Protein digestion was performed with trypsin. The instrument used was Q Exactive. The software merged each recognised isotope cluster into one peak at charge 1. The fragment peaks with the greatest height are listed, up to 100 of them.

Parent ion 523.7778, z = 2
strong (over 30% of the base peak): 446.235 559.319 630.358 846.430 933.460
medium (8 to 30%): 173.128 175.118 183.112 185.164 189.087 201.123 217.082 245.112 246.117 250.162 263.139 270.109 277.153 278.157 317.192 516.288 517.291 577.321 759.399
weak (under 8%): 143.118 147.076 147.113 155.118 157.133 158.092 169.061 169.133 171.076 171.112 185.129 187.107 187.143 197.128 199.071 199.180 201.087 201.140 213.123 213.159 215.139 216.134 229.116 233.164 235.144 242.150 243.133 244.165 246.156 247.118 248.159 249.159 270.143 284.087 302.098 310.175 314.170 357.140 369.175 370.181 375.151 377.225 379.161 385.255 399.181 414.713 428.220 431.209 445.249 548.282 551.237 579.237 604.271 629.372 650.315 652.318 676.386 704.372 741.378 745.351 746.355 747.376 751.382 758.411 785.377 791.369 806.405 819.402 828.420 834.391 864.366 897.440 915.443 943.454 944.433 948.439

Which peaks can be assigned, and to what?
175.12 y1 +R | 246.16 y2 +A | 317.19 y3 +A | 446.24 y4 +E | 559.32 y5 +L | 630.36 y6 +A | 759.40 y7 +E | 846.43 y8 +S | 933.46 y9 +S | 201.12 b2 +LS | 158.09 y1-NH3 | 428.22 y4-H2O | 828.42 y8-H2O | 414.71 y8-H2O++ | 915.44 y9-H2O | 183.11 b2-H2O | 270.14 b3-H2O | 173.13 a2 | 157.13 int(AL-CO) | 185.13 int(AL) | 189.09 int(SE-CO) | 199.07 int(SE-H2O) | 201.09 int(EA) | 215.14 int(LE-CO) | 217.08 int(SE) | 243.13 int(LE) | 314.17 int(EAL) | 375.15 int(SSEA)

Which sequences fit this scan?
LSSEALEAAR (near certain)

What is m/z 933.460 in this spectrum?
Assignment for m/z 933.460: y9, i.e. the last 9 residues (SSEALEAAR), charge 1+.

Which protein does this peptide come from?
Ribosomal protein uL16-like (RPL10L, Q96L21), residues 60 to 69 (other genes whose proteins hold it: 1).

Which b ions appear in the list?
b2.

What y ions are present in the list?
y1, y2, y3, y4, y5, y6, y7, y8 and y9.